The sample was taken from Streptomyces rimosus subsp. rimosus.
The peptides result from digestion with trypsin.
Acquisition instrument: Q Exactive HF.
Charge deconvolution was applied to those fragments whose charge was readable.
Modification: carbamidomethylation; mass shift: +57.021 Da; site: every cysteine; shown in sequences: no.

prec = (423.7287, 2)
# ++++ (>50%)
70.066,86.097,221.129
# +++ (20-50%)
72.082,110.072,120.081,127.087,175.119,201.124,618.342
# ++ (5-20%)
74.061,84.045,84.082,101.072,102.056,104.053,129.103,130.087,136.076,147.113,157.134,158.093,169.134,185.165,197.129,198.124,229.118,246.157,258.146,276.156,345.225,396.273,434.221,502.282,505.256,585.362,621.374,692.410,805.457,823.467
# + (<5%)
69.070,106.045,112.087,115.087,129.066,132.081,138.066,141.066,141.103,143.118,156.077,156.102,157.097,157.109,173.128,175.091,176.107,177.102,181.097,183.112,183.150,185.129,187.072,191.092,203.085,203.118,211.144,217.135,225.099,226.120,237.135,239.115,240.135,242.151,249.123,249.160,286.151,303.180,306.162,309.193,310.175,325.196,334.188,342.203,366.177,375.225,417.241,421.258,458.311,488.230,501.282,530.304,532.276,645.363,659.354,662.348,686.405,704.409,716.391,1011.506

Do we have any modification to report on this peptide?
No modification to report.

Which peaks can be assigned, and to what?
y1	175.12
y2	246.16
y3	303.18
y4	434.22
y5	505.26
y6	618.34
b2	229.12
b3	342.20
y1-H2O	157.11
y1-NH3	158.09
y3-NH3	286.15
y5-NH3	488.23
a2	201.12
immonium L/I	86.10
immonium M	104.05
immonium R-NH3	112.09

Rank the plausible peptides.
1. DIIAMGAR (prob. 0.99)

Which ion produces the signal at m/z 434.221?
You are looking at y4 at m/z 434.221, which corresponds to the last 4 residues (MGAR), charge 1+.

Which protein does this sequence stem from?
Phosphoribosylformylglycinamidine synthase subunit PurL (purL, A0ABY3Z3V4), residues 126 to 133.

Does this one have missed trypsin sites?
It has none.

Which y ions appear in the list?
y1, y2, y3, y4, y5 and y6.